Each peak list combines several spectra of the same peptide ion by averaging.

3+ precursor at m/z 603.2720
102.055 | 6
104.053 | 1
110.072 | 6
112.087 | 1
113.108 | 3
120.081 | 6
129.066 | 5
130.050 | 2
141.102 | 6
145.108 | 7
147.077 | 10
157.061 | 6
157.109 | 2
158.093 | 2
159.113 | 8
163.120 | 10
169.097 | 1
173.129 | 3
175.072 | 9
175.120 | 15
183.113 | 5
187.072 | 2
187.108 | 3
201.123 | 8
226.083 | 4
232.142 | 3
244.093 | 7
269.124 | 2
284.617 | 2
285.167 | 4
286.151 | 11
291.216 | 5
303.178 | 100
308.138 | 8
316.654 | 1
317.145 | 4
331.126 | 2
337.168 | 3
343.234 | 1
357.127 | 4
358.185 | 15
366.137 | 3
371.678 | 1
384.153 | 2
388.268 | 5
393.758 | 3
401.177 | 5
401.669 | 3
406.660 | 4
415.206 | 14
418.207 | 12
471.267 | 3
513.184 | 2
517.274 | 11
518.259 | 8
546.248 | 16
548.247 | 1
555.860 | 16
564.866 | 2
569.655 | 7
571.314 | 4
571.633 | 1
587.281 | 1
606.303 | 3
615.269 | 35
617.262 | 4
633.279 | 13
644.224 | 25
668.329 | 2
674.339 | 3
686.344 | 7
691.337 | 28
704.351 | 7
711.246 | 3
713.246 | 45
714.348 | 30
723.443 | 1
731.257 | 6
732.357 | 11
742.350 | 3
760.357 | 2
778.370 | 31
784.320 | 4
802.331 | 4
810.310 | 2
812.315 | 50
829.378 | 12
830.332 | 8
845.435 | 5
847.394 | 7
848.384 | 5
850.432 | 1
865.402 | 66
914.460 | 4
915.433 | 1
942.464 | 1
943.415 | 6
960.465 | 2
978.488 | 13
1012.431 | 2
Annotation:
175.120 y1 +R
303.178 y2 +Q
418.207 y3 +D
517.274 y4 +V
691.337 y6 +SS
778.370 y7 +S
865.402 y8 +S
978.488 y9 +I
232.142 b1 +[+144.1021]-S
513.184 b4 +GS[+79.9663]G
644.224 b5 +M
731.257 b6 +S
830.332 b7 +V
943.415 b8 +I
157.109 y1-H2O
158.093 y1-NH3
285.167 y2-H2O
286.151 y2-NH3
401.177 y3-NH3
587.281 y5-NH3
337.168 y6-H2O^2+
847.394 y8-H2O
848.384 y8-NH3
358.185 b3-H3PO4
415.206 b4-H3PO4
546.248 b5-H3PO4
633.279 b6-H3PO4
713.246 b6-H2O
812.315 b7-H2O
845.435 b8-H3PO4
1012.431 b9-H2O
802.331 a7
147.077 internal SS-CO
157.061 internal SS-H2O
159.113 internal SV-CO
169.097 internal SV-H2O
173.129 internal IS-CO
175.072 internal SS
183.113 internal IS-H2O
187.108 internal SV
201.123 internal IS
244.093 internal DQ
104.053 imm M
112.087 imm R-NH3
145.108 tag ion
Rank 1: [+144.1021]-SGS[+79.9663]GMSVISSSSVDQR
Confidence: 80%
Alternative assignments: [+144.1021]-S[+79.9663]GSGMSVISSSSVDQR, 15%
Positional isomers that this scan does not fully resolve.

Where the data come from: Organism(s): Mus musculus. Peptide fragmentation: HCD.